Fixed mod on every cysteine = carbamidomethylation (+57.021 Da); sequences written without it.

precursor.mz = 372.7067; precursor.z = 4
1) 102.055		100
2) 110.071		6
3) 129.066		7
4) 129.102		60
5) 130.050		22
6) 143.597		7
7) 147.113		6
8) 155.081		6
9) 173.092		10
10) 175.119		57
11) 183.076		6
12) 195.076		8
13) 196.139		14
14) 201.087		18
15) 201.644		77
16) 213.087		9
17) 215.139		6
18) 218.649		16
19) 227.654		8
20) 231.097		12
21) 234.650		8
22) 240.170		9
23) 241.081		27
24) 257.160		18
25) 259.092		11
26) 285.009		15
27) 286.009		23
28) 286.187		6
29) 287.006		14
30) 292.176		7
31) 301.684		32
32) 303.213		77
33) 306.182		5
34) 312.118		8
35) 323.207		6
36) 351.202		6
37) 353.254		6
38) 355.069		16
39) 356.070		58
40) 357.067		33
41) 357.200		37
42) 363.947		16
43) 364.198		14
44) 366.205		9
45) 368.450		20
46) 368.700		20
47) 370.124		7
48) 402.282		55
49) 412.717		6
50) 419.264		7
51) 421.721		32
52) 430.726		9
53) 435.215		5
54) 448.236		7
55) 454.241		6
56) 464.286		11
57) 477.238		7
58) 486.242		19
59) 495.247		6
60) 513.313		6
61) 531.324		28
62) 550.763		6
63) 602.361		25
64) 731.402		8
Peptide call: KKLEEEEAEVKR
Match confidence: confident
PTMs: none
Calculated monoisotopic mass: 1486.7991 Da
Source protein: Bromodomain-containing protein 8 (BRD8, Q9H0E9)
Taxon: Homo sapiens
Order taken from the database: L3-E4
Matched peaks:
ion	m/z
imm E	102.055
b2^2	129.102
y2-NH3^2	143.597
internal EA-CO	173.092
y1	175.119
internal EA-H2O	183.076
internal EA	201.087
y3^2	201.644
internal EE-CO	231.097
b2-NH3	240.170
internal EE-H2O	241.081
y4-H2O^2	257.160
internal EE	259.092
y2-NH3	286.187
y5^2	301.684
y2	303.213
b3-NH3	353.254
y6-H2O^2	357.200
y6^2	366.205
precursor-NH3^4	368.450
precursor-NH3^4+i	368.700
y3	402.282
y7-H2O^2	421.721
y7^2	430.726
b7-NH3^2	435.215
y8-H2O^2	486.242
y8^2	495.247
y4-H2O	513.313
y4	531.324
y9-H2O^2	550.763
y5	602.361
y6	731.402

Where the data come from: The sample comes from Homo sapiens. Experimental condition: method: strong cation exchange fractionation; extract: strong cation exchange peptide fraction; fraction: SCX fraction 5. Proteins were subjected to digestion with trypsin. Fragmentation | HCD.